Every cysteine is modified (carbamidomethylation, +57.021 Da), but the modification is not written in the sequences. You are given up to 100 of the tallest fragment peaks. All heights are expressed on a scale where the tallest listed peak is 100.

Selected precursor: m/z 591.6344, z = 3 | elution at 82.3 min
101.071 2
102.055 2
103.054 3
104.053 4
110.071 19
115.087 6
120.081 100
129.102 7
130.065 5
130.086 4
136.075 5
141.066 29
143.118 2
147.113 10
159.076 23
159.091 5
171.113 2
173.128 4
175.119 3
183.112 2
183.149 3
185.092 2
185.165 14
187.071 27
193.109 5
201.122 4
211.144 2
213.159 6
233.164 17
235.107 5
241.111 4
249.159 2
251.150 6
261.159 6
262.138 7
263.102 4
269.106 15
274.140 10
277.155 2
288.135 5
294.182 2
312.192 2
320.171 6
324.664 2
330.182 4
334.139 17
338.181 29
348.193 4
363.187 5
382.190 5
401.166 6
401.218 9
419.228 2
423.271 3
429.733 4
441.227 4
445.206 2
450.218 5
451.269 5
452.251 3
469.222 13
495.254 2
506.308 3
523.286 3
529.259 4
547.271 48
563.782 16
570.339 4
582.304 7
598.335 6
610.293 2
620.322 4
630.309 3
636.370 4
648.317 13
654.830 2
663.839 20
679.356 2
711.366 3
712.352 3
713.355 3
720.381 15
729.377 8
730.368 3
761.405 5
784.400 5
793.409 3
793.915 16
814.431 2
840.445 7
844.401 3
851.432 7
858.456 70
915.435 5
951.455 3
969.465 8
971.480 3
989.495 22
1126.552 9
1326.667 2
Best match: ADFISLHMPLTPSTDK (99%)
PTMs: none
Precursor mass error: -0.1 ppm
Intensity explained: 78%
Cleavages seen: 15 of 15
Fragment annotation: y1+ (147.113), y2+ (262.138), y3+ (363.187), y4+ (450.218), y5+ (547.271), y5++ (274.140), y6+ (648.317), y6++ (324.664), y7+ (761.405), y8+ (858.456), y8++ (429.733), y9+ (989.495), y9++ (495.254), y10+ (1126.552), y10++ (563.782), y11++ (620.322), y12+ (1326.667), y12++ (663.839), y13++ (720.381), y14++ (793.915), y15++ (851.432), b2+ (187.071), b3+ (334.139), b7+ (784.400), b8+ (915.435), y1-H2O+ (129.102), y1-NH3+ (130.086), y5-H2O+ (529.259), y6-H2O+ (630.309), y8-H2O+ (840.445), y9-H2O+ (971.480), y12-H2O++ (654.830), a2+ (159.076), internal-IS-CO (173.128), internal-IS-H2O (183.112), internal-PL-CO (183.149), internal-PS (185.092), internal-IS (201.122), internal-PL (211.144), internal-FI-CO (233.164), internal-DF-CO (235.107), internal-HM-CO (241.111), internal-LH (251.150), internal-FI (261.159), internal-DF (263.102), internal-HM (269.106), internal-PLT-H2O (294.182), internal-PLT (312.192), internal-SLH-H2O (320.171), internal-FIS-H2O (330.182), internal-SLH (338.181), internal-FIS (348.193), internal-LHM (382.190), internal-PSTD (401.166), internal-ISLH (451.269), internal-SLHM (469.222), imm. M (104.053), imm. H (110.071), imm. F (120.081)

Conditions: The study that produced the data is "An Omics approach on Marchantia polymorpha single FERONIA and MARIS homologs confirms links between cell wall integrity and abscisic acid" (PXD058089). The sample originates from Marchantia polymorpha. Sample details: run type: fraction series; material: thallus with rhizoids; pooled conditions: Tak-1, Tak-2, Mpfer-1, Mpmri-1; extract: strong cation exchange fractionation; fraction: SCX fraction 7. Digestion: trypsin. Mass spectrometer Q Exactive Plus, fragmentation HCD.